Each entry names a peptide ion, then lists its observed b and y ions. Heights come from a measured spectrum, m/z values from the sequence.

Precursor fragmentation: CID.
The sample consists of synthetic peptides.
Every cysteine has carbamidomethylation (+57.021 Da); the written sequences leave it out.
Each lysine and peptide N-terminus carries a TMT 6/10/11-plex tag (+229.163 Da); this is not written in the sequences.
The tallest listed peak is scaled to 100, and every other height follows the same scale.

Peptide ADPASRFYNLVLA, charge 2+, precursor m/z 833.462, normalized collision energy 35
301.207	6	b1
414.232	4	b6 2+
415.292	3	y4
416.234	43	b2
487.766	1	b7 2+
513.287	1	b3
529.334	3	y5
569.298	2	b8 2+
577.322	2	y10 2+
584.324	3	b4
625.848	2	y11 2+
626.320	12	b9 2+
671.356	3	b5
682.862	44	b10 2+
692.398	3	y6
732.396	60	b11 2+
788.938	100	b12 2+
974.526	1	b7
995.567	2	y8
1082.599	2	y9
1137.589	2	b8
1153.636	1	y10
1250.689	54	y11
1251.632	26	b9
1364.716	4	b10
1365.716	4	y12
1463.784	4	b11

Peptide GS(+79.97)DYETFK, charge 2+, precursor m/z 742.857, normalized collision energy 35
287.192	9	b1
376.276	26	y1
377.221	2	y4 2+
454.190	9	b2
458.753	1	y5 2+
516.266	4	y6 2+
523.344	18	y2
569.217	52	b3
624.392	40	y3
732.280	3	b4
753.434	12	y4
861.323	20	b5
916.498	100	y5
962.371	1	b6
1031.525	36	y6
1109.439	4	b7
1198.523	2	y7

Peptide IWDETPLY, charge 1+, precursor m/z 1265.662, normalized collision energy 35
392.218	1	y3
529.334	7	b2
644.361	61	b3
773.403	48	b4
874.451	100	b5
923.415	3	y7
971.504	8	b6
1084.588	59	b7

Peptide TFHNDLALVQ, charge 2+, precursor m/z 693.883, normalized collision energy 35
246.145	3	y2
331.218	4	b1
359.229	12	y3
422.711	4	b5 2+
430.266	17	y4
478.286	4	b2
479.253	9	b6 2+
514.772	55	b7 2+
528.777	1	y9 2+
543.350	3	y5
571.314	100	b8 2+
615.345	6	b3
620.848	37	b9 2+
658.377	10	y6
729.388	1	b4
844.415	3	b5
957.499	4	b6
1028.536	8	b7
1141.620	9	b8
1240.689	3	b9

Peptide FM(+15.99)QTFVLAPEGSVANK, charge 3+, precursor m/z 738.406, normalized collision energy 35
245.663	1	y2 2+
374.232	1	y5 2+
376.276	23	y1
377.239	4	b1
402.742	1	y6 2+
490.319	40	y2
515.790	61	y8 2+
524.274	2	b2
551.309	8	y9 2+
561.356	100	y3
607.851	7	y10 2+
652.333	3	b3
657.385	7	y11 2+
660.424	15	y4
730.919	2	y12 2+
747.456	7	y5
753.380	3	b4
781.443	2	y13 2+
804.478	11	y6
845.472	4	y14 2+
900.449	13	b5
918.990	7	y15 2+
933.520	9	y7
999.517	17	b6
1030.573	51	y8
1101.610	5	y9
1112.601	15	b7
1183.638	76	b8
1214.694	1	y10

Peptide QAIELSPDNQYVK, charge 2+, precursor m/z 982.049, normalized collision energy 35
358.229	24	b1
376.276	30	y1
429.266	36	b2
475.344	16	y2
542.350	41	b3
638.407	17	y3
671.393	84	b4
766.466	9	y4
767.919	4	y11 2+
784.477	75	b5
871.509	89	b6
880.509	76	y5
995.536	6	y6
1083.588	51	b8
1092.589	100	y7
1179.621	68	y8
1197.631	6	b9
1292.705	39	y9
1325.690	8	b10
1421.747	35	y10
1488.753	12	b11
1534.831	15	y11
1587.822	23	b12
1605.869	20	y12

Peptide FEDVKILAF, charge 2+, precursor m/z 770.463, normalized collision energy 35
377.239	5	b1
506.281	26	b2
539.321	27	b5 2+
582.347	14	y8 2+
595.863	47	b6 2+
621.308	37	b3
652.405	54	b7 2+
687.924	100	b8 2+
720.377	7	b4
820.549	5	y5
919.618	25	y6
1034.645	6	y7
1077.635	1	b5
1163.687	6	y8
1190.719	1	b6

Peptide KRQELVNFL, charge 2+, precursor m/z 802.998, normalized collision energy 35
279.170	2	y2
393.213	1	y3
492.282	19	y4
500.819	57	b4 2+
509.788	2	y8 2+
557.361	34	b5 2+
587.428	6	b1
605.366	2	y5
606.895	29	b6 2+
663.917	100	b7 2+
737.451	92	b8 2+
743.529	7	b2
871.588	3	b3
1000.630	6	b4
1018.568	7	y8
1113.714	5	b5
1212.783	9	b6
1326.826	4	b7